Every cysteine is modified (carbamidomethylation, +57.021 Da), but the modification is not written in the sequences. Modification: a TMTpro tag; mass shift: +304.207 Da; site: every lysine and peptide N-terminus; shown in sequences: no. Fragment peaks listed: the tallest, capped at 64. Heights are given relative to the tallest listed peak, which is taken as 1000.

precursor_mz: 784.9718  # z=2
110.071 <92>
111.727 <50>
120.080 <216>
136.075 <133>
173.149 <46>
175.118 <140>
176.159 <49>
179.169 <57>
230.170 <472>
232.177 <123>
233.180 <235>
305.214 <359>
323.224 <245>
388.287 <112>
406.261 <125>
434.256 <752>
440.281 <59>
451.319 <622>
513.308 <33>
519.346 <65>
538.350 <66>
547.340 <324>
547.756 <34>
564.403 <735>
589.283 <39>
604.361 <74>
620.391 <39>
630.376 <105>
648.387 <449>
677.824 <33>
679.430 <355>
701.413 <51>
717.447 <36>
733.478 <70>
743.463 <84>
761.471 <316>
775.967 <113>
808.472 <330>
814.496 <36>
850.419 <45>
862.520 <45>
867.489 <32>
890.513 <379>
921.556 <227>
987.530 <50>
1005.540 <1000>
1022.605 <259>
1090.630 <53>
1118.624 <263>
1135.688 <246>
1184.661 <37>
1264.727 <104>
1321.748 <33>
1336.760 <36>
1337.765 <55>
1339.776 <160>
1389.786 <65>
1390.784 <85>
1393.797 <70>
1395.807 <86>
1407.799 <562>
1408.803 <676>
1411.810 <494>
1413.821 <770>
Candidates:
* ELTLEDLK (confidence 0.99)
Chemical formula: C58[13C]14H123N11[15N]4O22
Precursor error: -1.8 ppm
Intensity explained: 56%
Cleavages seen: 7 of 7
From protein: Monocyte differentiation antigen CD14 (CD14, P08571)
Taxon: Homo sapiens
Measured neutral mass: 1567.929 Da
Stretches of unproven order: none
Fragment ions: cleaved tag at 305.214, a1+ at 406.261, b1+ at 434.256, y1+ at 451.319, a2+ at 519.346, b2+ at 547.340, y2+ at 564.403, a3+ at 620.391, b3-H2O+ at 630.376, b3+ at 648.387, y3+ at 679.430, a4+ at 733.478, b4-H2O+ at 743.463, b4+ at 761.471, precursor-H2O++ at 775.967, y4+ at 808.472, a5+ at 862.520, b5+ at 890.513, y5+ at 921.556, b6-H2O+ at 987.530, b6+ at 1005.540, y6+ at 1022.605, a7+ at 1090.630, b7+ at 1118.624, y7+ at 1135.688

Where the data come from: Sample source (organism): Homo sapiens. Proteins were proteolysed with trypsin. Mass spectrometer: Orbitrap Exploris 480. Fragmentation method: HCD.